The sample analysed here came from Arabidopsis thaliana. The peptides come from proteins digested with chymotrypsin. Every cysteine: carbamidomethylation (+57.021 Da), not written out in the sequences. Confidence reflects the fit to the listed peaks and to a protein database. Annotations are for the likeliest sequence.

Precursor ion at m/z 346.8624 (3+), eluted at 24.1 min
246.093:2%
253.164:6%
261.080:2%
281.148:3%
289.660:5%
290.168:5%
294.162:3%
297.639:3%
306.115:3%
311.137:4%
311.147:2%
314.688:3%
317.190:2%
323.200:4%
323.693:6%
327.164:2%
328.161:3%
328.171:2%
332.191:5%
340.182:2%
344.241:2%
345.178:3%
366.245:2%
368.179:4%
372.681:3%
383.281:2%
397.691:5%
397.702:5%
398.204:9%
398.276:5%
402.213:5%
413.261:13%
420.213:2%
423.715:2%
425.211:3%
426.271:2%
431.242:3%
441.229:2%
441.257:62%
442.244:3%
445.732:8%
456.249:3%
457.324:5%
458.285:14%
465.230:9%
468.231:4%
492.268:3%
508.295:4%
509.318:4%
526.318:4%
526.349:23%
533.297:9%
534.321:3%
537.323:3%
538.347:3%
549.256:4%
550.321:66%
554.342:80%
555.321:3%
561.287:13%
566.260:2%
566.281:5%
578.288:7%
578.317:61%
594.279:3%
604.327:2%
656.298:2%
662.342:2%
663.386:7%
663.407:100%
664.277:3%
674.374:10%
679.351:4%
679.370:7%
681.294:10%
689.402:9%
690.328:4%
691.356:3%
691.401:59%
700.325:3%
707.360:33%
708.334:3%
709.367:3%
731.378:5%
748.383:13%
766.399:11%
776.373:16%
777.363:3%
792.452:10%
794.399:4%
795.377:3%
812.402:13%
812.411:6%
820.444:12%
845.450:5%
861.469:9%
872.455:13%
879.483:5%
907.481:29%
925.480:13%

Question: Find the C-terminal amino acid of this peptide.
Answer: L/I (leucine or isoleucine).

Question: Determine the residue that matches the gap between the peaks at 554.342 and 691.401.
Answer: Taking the difference yields 137.059, in agreement with histidine (H), residue mass 137.059.

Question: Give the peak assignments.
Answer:
ion	m/z
y6	656.298
y7 +R	812.402
y8 +I	925.480
b3 +LIR	383.281
b5 +GN	554.342
b6 +H	691.401
b7 +E	820.444
b8 +S	907.481
y7-H2O	794.399
y7-NH3	795.377
y7-H2O++	397.702
b3-NH3	366.245
b5-NH3	537.323
b6-NH3	674.374
b7-NH3++	402.213
b8-NH3++	445.732
a5	526.349
a6	663.407
a7	792.452
a8	879.483
internal RGN	328.171
internal IRGN	441.257
internal RGNH	465.230

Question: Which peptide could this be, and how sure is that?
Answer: LIRGNHESL
Confidence: confident, 99%